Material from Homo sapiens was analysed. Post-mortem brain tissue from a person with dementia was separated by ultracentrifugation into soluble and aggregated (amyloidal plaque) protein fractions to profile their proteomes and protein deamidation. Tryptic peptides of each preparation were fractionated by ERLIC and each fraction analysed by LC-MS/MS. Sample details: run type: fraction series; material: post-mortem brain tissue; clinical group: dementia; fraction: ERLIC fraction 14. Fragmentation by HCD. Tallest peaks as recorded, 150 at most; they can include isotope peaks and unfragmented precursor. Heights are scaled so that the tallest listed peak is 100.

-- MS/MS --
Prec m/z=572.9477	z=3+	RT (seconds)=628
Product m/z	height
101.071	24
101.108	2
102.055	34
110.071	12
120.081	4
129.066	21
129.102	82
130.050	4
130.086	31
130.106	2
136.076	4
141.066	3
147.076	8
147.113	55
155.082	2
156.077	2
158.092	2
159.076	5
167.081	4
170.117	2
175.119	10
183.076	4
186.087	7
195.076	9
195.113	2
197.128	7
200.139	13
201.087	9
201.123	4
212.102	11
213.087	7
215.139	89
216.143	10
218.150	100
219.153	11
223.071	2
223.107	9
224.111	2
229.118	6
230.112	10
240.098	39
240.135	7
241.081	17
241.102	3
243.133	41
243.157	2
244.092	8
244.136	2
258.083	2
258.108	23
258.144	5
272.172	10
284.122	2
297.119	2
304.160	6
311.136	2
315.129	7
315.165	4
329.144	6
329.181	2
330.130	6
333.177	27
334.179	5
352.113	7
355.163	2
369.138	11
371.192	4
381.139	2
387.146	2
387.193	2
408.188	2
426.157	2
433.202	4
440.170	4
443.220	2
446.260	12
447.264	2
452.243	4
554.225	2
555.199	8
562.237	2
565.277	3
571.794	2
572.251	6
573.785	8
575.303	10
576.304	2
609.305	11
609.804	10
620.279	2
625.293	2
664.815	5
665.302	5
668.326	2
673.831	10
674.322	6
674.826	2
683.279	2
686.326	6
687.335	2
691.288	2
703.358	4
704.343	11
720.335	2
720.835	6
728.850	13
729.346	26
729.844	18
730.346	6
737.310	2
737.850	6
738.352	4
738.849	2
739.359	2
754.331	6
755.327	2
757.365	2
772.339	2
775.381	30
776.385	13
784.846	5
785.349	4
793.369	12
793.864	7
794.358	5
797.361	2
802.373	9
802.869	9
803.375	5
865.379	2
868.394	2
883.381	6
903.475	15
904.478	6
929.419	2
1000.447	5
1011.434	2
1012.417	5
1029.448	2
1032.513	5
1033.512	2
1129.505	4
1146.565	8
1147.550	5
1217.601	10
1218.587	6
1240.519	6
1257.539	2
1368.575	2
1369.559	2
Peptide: IEQEANEKAEEIDAK (confidence 99%)
Theoretical neutral mass: 1715.8214 Da | Mass error: -0.1 ppm | Matched intensity: 73% | Cleavages seen: 14 of 14 | Neutral mass: 1715.821 Da
Fragment ions: 147.113 y1, 218.150 y2, 333.177 y3, 446.260 y4, 575.303 y5, 704.343 y6, 775.381 y7, 903.475 y8, 452.243 y8++, 1032.513 y9, 1146.565 y10, 1217.601 y11, 609.305 y11++, 673.831 y12++, 737.850 y13++, 802.373 y14++, 243.133 b2, 371.192 b3, 129.102 y1-H2O, 130.086 y1-NH3, 200.139 y2-H2O, 201.123 y2-NH3, 315.165 y3-H2O, 757.365 y7-H2O, 565.277 y10-NH3++, 664.815 y12-H2O++, 728.850 y13-H2O++, 729.346 y13-NH3++, 793.369 y14-H2O++, 215.139 a2, 158.092 internal-AN-CO, 183.076 internal-EA-H2O, 186.087 internal-AN, 201.087 internal-EA, 229.118 internal-ID, 230.112 internal-EQ-CO, 240.098 internal-EQ-H2O, 240.135 internal-EK-H2O, 244.092 internal-NE, 258.108 internal-EQ, 258.144 internal-EK, 297.119 internal-EAN-H2O, 311.136 internal-QEA-H2O, 315.129 internal-EAN, 329.144 internal-QEA, 329.181 internal-EKA, 330.130 internal-AEE, 101.071 imm. Q, 101.108 imm. K, 102.055 imm. E, 130.106 y1-H2O iso1, 216.143 a2 iso1, 219.153 y2 iso1, 241.102 internal-EQ-H2O iso1, 244.136 b2 iso1, 334.179 y3 iso1, 447.264 y4 iso1, 576.304 y5 iso1, 609.804 y11++ iso1, 729.844 y13-NH3++ iso1, 730.346 y13-NH3++ iso2, 738.352 y13++ iso1, 738.849 y13++ iso2, 776.385 y7 iso1, 793.864 y14-H2O++ iso1, 802.869 y14++ iso1, 803.375 y14++ iso2, 904.478 y8 iso1, 1033.512 y9 iso1